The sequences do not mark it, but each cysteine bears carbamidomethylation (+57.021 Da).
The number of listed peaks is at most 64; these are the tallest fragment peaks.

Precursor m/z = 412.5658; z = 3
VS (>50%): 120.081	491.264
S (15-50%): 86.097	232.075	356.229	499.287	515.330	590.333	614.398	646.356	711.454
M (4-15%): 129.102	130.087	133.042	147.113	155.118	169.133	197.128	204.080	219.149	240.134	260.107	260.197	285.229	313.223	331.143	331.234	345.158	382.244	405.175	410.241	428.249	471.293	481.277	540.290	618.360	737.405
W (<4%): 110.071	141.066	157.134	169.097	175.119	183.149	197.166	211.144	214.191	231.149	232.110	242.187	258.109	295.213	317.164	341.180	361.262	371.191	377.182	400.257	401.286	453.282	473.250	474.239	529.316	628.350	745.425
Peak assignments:
147.113 y1
260.197 y2
331.234 y3
491.264 y4
590.333 y5
737.405 y6
242.187 b2
313.223 b3
428.249 b4
499.287 b5
646.356 b6
745.425 b7
129.102 y1-18
130.087 y1-17
474.239 y4-17
295.213 b3-18
410.241 b4-18
481.277 b5-18
628.350 b6-18
214.191 a2
285.229 a3
400.257 a4
471.293 a5
618.360 a6
204.080 internal-CA-28
232.075 internal-CA
232.110 internal-VC-28
258.109 internal-ADA
260.107 internal-VC
331.143 internal-VCA
345.158 internal-CAL
371.191 internal-IADA
405.175 internal-ADAF
86.097 Imm-L/I
120.081 Imm-F
133.042 Imm-C(cam)
Proposed peptide: KIADAFVCALK
Estimated probability: 99%
Modifications: only the fixed ones | Monoisotopic mass: 1234.6744 Da | Mass error: +1.0 ppm | Intensity explained: 72% | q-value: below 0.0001 | Species: Sordaria macrospora | Order not fixed by the main ion series: K1-I2

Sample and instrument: Sampled organism(s): Sordaria macrospora. The sample: strain: R19027 (wild type); genotype: wild type; genome: PRJNA391581; material: mycelium; time: 7 days; medium: BMM liquid medium; method: trypsin digestion, pH 8. Protease for the digest: trypsin.